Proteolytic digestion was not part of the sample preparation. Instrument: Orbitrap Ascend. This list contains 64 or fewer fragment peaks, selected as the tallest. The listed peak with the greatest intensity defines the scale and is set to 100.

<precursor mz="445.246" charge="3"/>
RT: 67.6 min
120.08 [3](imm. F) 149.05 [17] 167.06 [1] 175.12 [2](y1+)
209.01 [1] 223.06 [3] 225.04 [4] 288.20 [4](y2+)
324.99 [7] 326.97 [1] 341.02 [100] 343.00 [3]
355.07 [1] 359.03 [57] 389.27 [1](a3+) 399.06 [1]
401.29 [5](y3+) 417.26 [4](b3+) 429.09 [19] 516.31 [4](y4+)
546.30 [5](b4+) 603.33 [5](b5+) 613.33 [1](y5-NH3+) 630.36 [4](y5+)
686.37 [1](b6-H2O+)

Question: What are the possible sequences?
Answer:
#1 RIFEGTNDILR, probability 0.99

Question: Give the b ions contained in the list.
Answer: b3, b4 and b5.